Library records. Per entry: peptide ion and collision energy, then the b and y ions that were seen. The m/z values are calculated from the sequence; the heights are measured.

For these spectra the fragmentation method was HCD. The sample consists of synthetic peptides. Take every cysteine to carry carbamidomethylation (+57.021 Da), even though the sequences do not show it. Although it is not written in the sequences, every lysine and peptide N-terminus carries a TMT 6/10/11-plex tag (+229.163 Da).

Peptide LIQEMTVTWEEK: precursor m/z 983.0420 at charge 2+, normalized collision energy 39
1. 343.254|100 "b1"
2. 456.338|51 "b2"
3. 376.276|47 "y1"
4. 713.440|37 "b4"
5. 505.318|35 "y2"
6. 584.397|32 "b3"
7. 921.488|29 "y5"
8. 634.361|25 "y3"
9. 945.528|24 "b6"
10. 820.440|21 "y4"
11. 844.480|21 "b5"
12. 1044.596|11 "b7"
13. 1145.644|11 "b8"
14. 1020.556|10 "y6"
15. 1121.604|9 "y7"
16. 1252.645|7 "y8"
17. 1381.687|4 "y9"
18. 1509.746|4 "y10"
19. 1460.766|2 "b10"
20. 1622.830|2 "y11"
21. 1589.808|1 "b11"

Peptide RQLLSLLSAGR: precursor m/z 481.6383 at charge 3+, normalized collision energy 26
1. 390.210|100 "y4"
2. 503.294|94 "y5"
3. 703.410|75 "y7"
4. 527.353|71 "b7(2+)"
5. 634.898|70 "b10(2+)"
6. 470.811|64 "b6(2+)"
7. 570.869|58 "b8(2+)"
8. 370.753|53 "b4(2+)"
9. 414.269|42 "b5(2+)"
10. 606.387|41 "b9(2+)"
11. 175.119|32 "y1"
12. 616.378|32 "y6"
13. 257.669|23 "b2(2+)"
14. 314.211|23 "b3(2+)"
15. 303.178|17 "y3"
16. 816.494|16 "y8"
17. 193.639|15 "b1(2+)"
18. 929.578|14 "y9"
19. 940.614|12 "b6"
20. 252.150|9 "y5(2+)"
21. 827.530|8 "b5"
22. 232.140|7 "y2"
23. 740.498|6 "b4"

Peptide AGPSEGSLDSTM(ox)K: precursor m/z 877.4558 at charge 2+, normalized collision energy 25
1. 711.391|100 "y4"
2. 1043.521|97 "b9"
3. 301.207|47 "b1"
4. 671.356|44 "b5"
5. 358.229|26 "b2"
6. 727.356|25 "y12(2+)"
7. 1083.555|25 "y8"
8. 376.276|22 "y1"
9. 1453.704|17 "y12"
10. 826.418|14 "y5"
11. 1396.683|13 "y11"
12. 928.494|11 "b8"
13. 542.314|9 "b4"
14. 523.311|8 "y2"
15. 698.845|8 "y11(2+)"
16. 815.410|8 "b7"
17. 624.359|7 "y3"
18. 1378.636|7 "b12"
19. 728.378|6 "b6"
20. 939.502|5 "y6"
21. 1026.534|4 "y7"
22. 1212.598|4 "y9"
23. 1231.600|4 "b11"
24. 455.282|2 "b3"

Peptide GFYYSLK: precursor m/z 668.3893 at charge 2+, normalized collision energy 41
1. 376.276|100 "y1"
2. 434.260|81 "b2"
3. 597.323|77 "b3"
4. 489.360|75 "y2"
5. 287.192|63 "b1"
6. 847.419|53 "b5"
7. 760.387|45 "b4"
8. 576.392|44 "y3"
9. 739.455|25 "y4"
10. 902.518|15 "y5"
11. 960.503|11 "b6"
12. 1049.587|7 "y6"

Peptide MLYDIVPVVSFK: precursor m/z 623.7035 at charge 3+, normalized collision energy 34
1. 752.385|100 "b4"
2. 865.469|90 "b5"
3. 610.376|78 "y3"
4. 964.538|69 "b6"
5. 709.445|62 "y4"
6. 905.566|57 "y6"
7. 376.276|36 "y1"
8. 523.344|30 "y2"
9. 453.287|24 "y6(2+)"
10. 808.513|12 "y5"
11. 474.295|9 "b2"
12. 361.211|6 "b1"
13. 637.358|6 "b3"
14. 1160.659|3 "b8"

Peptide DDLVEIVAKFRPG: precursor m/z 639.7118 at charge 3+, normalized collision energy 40
1. 460.224|100 "b2"
2. 801.419|91 "b5"
3. 573.308|72 "b3"
4. 672.377|58 "b4"
5. 558.858|34 "y8(2+)"
6. 904.557|30 "y6"
7. 173.092|29 "y2"
8. 345.197|26 "b1"
9. 914.503|25 "b6"
10. 1003.625|23 "y7"
11. 729.456|21 "y11(2+)"
12. 786.969|18 "y12(2+)"
13. 721.437|17 "b9(2+)"
14. 623.379|14 "y9(2+)"
15. 1245.752|14 "y9"
16. 476.262|12 "y4"
17. 502.316|11 "y7(2+)"
18. 794.971|11 "b10(2+)"
19. 1116.709|11 "y8"
20. 329.193|10 "y3"
21. 672.914|10 "y10(2+)"
22. 833.519|9 "y5"
23. 452.782|8 "y6(2+)"
24. 1013.572|6 "b7"
25. 1084.609|4 "b8"
26. 1344.820|4 "y10"
27. 417.263|3 "y5(2+)"

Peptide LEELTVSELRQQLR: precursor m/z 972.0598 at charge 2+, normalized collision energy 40
1. 601.339|100 "b3"
2. 343.254|86 "b1"
3. 472.297|84 "b2"
4. 175.119|71 "y1"
5. 815.471|57 "b5"
6. 714.424|53 "b4"
7. 942.548|38 "y7"
8. 914.540|26 "b6"
9. 544.320|24 "y4"
10. 1130.614|24 "b8"
11. 813.505|20 "y6"
12. 885.004|20 "b13(2+)"
13. 1001.572|17 "b7"
14. 1243.698|17 "b9"
15. 700.421|15 "y5"
16. 416.262|13 "y3"
17. 1029.580|11 "y8"
18. 1342.780|11 "y11"
19. 736.415|10 "y12(2+)"
20. 828.462|10 "b12(2+)"
21. 288.203|8 "y2"
22. 1229.696|8 "y10"
23. 671.894|6 "y11(2+)"
24. 1128.648|6 "y9"
25. 564.828|5 "y9(2+)"

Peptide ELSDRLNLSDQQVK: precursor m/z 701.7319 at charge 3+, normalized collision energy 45
1. 376.276|100 "y1"
2. 359.213|75 "b1"
3. 674.356|72 "b4"
4. 686.867|53 "b10(2+)"
5. 475.344|48 "y2"
6. 472.297|40 "b2"
7. 559.329|32 "b3"
8. 731.461|19 "y4"
9. 1372.727|19 "b10"
10. 603.403|17 "y3"
11. 415.732|13 "b5(2+)"
12. 529.296|11 "b7(2+)"
13. 933.520|11 "y6"
14. 750.896|10 "b11(2+)"
15. 830.457|8 "b5"
16. 846.488|8 "y5"
17. 1273.731|8 "y9"
18. 814.926|7 "b12(2+)"
19. 1057.584|6 "b7"
20. 629.354|4 "b9(2+)"
21. 1160.647|4 "y8"
22. 816.449|3 "y12(2+)"
23. 585.838|2 "b8(2+)"